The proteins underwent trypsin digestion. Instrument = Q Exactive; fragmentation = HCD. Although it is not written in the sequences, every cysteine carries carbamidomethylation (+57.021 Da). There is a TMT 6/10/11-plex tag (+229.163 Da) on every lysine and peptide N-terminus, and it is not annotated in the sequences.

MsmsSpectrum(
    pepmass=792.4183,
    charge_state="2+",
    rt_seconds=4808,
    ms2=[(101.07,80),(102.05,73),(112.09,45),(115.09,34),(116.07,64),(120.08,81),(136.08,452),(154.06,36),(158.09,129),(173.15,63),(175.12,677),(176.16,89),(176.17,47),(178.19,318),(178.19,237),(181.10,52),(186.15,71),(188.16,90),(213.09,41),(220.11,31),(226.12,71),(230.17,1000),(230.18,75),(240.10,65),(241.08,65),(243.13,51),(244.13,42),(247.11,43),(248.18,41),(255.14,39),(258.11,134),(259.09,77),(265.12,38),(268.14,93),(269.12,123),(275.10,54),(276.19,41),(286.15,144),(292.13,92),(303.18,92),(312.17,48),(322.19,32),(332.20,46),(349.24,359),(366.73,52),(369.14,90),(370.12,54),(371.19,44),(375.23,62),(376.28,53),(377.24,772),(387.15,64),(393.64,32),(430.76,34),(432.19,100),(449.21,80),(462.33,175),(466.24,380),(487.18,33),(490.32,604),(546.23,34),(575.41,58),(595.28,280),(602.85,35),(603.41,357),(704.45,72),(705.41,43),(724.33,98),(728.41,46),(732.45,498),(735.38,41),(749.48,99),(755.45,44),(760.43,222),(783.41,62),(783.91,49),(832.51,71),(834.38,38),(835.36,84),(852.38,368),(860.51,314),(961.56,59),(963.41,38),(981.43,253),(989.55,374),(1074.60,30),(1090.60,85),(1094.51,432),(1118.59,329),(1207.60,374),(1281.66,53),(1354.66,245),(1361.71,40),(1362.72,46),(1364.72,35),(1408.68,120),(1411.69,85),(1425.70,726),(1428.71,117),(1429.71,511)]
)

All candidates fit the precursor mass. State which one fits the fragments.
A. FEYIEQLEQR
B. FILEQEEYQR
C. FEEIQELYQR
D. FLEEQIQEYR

Choice B, FILEQEEYQR. b and y ions matched to peaks: 5 for A, 17 for B, 7 for C and 7 for D.

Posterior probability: 99%
Fragment matches: 101.07 -> imm. Q | 102.05 -> imm. E | 112.09 -> imm. R-NH3 | 120.08 -> imm. F | 136.08 -> imm. Y | 158.09 -> y1-NH3 | 175.12 -> y1 | 230.17 -> cleaved tag | 240.10 -> int EQ-H2O | 241.08 -> int EE-H2O | 243.13 -> int LE | 258.11 -> int EQ | 259.09 -> int EE | 286.15 -> y2-NH3 | 292.13 -> int YQ | 303.18 -> y2 | 349.24 -> a1 | 369.14 -> int EQE-H2O | 371.19 -> int LEQ | 377.24 -> b1 | 387.15 -> int EQE | 449.21 -> y3-NH3 | 462.33 -> a2 | 466.24 -> y3 | 490.32 -> b2 | 575.41 -> a3 | 595.28 -> y4 | 603.41 -> b3 | 704.45 -> a4 | 724.33 -> y5 | 732.45 -> b4 | 783.41 -> precursor-H2O²⁺ | 783.91 -> precursor-NH3²⁺ | 832.51 -> a5 | 834.38 -> y6-H2O | 835.36 -> y6-NH3 | 852.38 -> y6 | 860.51 -> b5 | 961.56 -> a6 | 963.41 -> y7-H2O | 981.43 -> y7 | 989.55 -> b6 | 1090.60 -> a7 | 1094.51 -> y8 | 1118.59 -> b7 | 1207.60 -> y9 | 1281.66 -> b8